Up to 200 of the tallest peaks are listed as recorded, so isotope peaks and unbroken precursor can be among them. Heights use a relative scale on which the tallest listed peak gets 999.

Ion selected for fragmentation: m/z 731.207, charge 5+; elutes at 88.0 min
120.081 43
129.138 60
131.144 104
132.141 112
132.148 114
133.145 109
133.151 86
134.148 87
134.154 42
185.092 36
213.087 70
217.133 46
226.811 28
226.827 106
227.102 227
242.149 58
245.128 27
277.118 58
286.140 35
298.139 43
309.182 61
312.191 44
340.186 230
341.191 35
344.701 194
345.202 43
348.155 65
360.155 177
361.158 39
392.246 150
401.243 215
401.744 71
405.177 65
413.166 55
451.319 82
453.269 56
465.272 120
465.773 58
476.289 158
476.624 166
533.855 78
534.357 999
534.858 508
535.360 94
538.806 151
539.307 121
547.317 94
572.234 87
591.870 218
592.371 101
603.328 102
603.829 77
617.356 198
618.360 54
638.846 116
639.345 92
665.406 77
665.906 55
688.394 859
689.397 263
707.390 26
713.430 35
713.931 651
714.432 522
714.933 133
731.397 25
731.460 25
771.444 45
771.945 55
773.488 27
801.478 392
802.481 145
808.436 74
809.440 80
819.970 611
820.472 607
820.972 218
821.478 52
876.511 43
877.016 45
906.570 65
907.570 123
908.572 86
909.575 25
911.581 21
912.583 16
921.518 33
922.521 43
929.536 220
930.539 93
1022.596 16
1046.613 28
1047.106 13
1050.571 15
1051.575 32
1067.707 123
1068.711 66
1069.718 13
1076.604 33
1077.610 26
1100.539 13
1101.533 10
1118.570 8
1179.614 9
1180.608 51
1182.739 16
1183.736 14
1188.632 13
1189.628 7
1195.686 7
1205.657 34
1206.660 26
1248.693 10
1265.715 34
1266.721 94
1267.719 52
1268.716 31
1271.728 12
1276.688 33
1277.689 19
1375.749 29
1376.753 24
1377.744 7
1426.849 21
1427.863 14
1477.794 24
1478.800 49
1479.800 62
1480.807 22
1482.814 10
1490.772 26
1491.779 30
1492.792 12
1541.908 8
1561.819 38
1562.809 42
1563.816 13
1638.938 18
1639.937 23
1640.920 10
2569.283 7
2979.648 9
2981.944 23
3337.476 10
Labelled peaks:
451.319	y1 +K[TMTpro]
1067.707	y4 +PSK[TMTpro]
534.357	y4 2+
1182.739	y5 +D
591.870	y5 2+
665.406	y6 2+ +F
1426.849	y7 +P
713.931	y7 2+
476.289	y7 3+
771.444	y8 2+ +D
1638.938	y9 +P
819.970	y9 2+
876.511	y10 2+ +I
1482.814	y21 2+
392.246	b1 +[TMTpro]-S
617.356	b4 +PAG
688.394	b5 +A
801.478	b6 +I
929.536	b7 +Q
1076.604	b8 +F
1205.657	b9 +E
1276.688	b10 +A
1375.749	b11 +V
1490.772	b12 +D
1561.819	b13 +A
773.488	a6
1248.693	a10
185.092	int. PS
213.087	int. PD
217.133	int. PF-CO
227.102	int. PE
242.149	int. IQ
245.128	int. PF
277.118	int. FE
286.140	int. AVD
298.139	int. APE
340.186	int. PEI
348.155	int. FEA
360.155	int. DPF
405.177	int. QFE
413.166	int. DAPE
453.269	int. PEII
572.234	int. PDPFD
120.081	F immonium
129.138	reporter
131.144	reporter
132.141	reporter
132.148	reporter
133.145	reporter
133.151	reporter
134.148	reporter
134.154	reporter
341.191	int. PEI 13C
361.158	int. DPF 13C
476.624	y7 3+ 13C
534.858	y4 2+ 13C
535.360	y4 2+ 13C2
592.371	y5 2+ 13C
618.360	b4 13C
665.906	y6 2+ 13C
689.397	b5 13C
714.432	y7 2+ 13C
714.933	y7 2+ 13C2
771.945	y8 2+ 13C
802.481	b6 13C
820.472	y9 2+ 13C
820.972	y9 2+ 13C2
821.478	y9 2+ 13C3
877.016	y10 2+ 13C
930.539	b7 13C
1068.711	y4 13C
1069.718	y4 13C2
1077.610	b8 13C
1183.736	y5 13C
1206.660	b9 13C
1277.689	b10 13C
1376.753	b11 13C
1427.863	y7 13C
1491.779	b12 13C
1492.792	b12 13C2
1562.809	b13 13C
1563.816	b13 13C2
1639.937	y9 13C
Interpretation: [TMTpro]-SPAGAIQFEAVDAPEIIPDPFDPSK[TMTpro]K[TMTpro], probability 99%
Chemical formula: C149[13C]21H266N32[15N]6O49 | Calculated mass: 3651.0018 Da | Intensity explained: 77% | Cleavages seen: 19 of 25 | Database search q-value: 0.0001

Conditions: The protease here was trypsin. Measured on Orbitrap Fusion Lumos.